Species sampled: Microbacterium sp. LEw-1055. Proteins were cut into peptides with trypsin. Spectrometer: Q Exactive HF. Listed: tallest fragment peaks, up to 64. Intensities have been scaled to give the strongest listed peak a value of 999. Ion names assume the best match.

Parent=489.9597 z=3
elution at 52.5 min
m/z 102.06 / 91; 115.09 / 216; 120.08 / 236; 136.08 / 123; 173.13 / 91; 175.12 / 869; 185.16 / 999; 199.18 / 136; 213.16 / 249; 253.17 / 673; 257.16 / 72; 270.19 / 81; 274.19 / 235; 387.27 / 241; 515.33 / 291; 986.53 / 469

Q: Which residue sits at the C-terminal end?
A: Arginine (R).

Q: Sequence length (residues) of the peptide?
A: Residues: 13.

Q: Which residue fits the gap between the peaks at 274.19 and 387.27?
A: For a gap of 113.08, the match is leucine or isoleucine (L/I), with residue mass 113.08.

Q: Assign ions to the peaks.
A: 185.16 a2; 175.12 y1; 986.53 y9; 515.33 y4; 213.16 b2; 387.27 y3; 274.19 y2; 102.06 immonium E; 270.19 LR internal; 257.16 y2-NH3

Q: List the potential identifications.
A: VLLRPSGTEQLVR
ID confidence: near certain
Next best: none

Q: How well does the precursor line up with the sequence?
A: From the calculated m/z, 489.9596, an error of +0.2 ppm follows.

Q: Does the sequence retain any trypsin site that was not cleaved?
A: None.

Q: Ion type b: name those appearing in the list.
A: b2.

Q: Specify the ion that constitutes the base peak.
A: At m/z 185.16 the ion is a2, which denotes the first 2 residues (VL), charge 1+, minus CO.